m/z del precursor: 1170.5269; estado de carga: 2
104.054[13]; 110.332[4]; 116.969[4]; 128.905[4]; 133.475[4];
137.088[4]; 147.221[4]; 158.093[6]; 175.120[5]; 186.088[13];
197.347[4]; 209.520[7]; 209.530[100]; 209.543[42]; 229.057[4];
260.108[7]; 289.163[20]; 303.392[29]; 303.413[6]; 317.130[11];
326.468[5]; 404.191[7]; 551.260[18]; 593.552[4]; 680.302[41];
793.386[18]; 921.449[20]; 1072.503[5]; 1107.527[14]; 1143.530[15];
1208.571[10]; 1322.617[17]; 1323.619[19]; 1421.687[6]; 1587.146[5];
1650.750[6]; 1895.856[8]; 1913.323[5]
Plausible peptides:
1. NAMQSGTDNVNTWQIEFDNR (0.99)
Modifications: none; Chemical formula: C97H146N30O36S; Explained intensity: 50%; Bond coverage: 15 of 19; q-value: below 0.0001; Protein match: NADH dehydrogenase [ubiquinone] iron-sulfur protein 4, mitochondrial (ND-18, Q9VWI0); Stretches of unproven order: N1-A2, S5-T7, D8-N9
Fragment assignments: {"680.302": "y5", "289.163": "y2", "921.449": "y7", "1323.619": "y10 13C", "793.386": "y6", "551.260": "y4", "1322.617": "y10", "1107.527": "y8", "104.054": "imm(M)", "186.088": "b2", "317.130": "b3", "1208.571": "y9", "1895.856": "y16", "260.108": "internal MQ", "404.191": "y3", "1421.687": "y11", "1650.750": "y13", "158.093": "a2", "175.120": "y1"}

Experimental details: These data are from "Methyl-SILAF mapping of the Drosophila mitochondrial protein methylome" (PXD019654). The sample derives from Drosophila melanogaster. Proteins were cut into peptides with trypsin. Fragmentation by HCD.